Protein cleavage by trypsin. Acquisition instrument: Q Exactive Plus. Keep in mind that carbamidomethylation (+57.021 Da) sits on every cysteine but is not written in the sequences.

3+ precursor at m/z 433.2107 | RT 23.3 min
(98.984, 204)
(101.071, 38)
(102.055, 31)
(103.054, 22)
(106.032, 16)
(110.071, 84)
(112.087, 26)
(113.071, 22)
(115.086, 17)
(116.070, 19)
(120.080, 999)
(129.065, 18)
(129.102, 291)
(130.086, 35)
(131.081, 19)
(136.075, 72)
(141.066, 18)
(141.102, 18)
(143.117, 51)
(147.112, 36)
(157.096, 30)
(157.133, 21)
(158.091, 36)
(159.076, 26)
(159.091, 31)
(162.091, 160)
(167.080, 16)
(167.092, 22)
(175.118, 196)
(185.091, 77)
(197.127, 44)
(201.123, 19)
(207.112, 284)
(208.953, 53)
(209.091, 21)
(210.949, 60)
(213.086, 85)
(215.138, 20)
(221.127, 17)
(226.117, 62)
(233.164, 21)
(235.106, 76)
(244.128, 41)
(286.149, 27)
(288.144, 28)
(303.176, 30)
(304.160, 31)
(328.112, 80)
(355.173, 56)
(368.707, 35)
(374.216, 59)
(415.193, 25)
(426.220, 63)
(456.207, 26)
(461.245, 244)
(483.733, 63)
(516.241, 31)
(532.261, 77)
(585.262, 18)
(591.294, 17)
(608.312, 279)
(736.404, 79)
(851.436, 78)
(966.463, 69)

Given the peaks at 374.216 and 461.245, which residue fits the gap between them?
The observed gap, 87.029, agrees with the residue mass of serine (S), 87.032.

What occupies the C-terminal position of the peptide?
Arginine [R].

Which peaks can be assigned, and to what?
120.080 (F immonium) | 207.112 (a2) | 608.312 (y5) | 461.245 (y4) | 175.118 (y1) | 213.086 (int PD) | 328.112 (int PDD) | 736.404 (y6) | 851.436 (y7) | 532.261 (y9++) | 185.091 (int SP) | 235.106 (b2) | 966.463 (y8) | 483.733 (y8++) | 426.220 (y7++) | 374.216 (y3) | 355.173 (y9+++) | 244.128 (int DK) | 101.071 (Q immonium) | 158.091 (y1-NH3) | 368.707 (y6++) | 303.176 (y2) | 157.096 (int SP-CO) | 286.149 (y2-NH3) | 159.076 (int SA) | 112.087 (R-NH3 immonium) | 456.207 (int PDDK) | 131.081 (int SA-CO) | 141.066 (int SA-H2O) | 167.080 (int SP-H2O)

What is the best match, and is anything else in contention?
FSPDDKFSAQR (very high)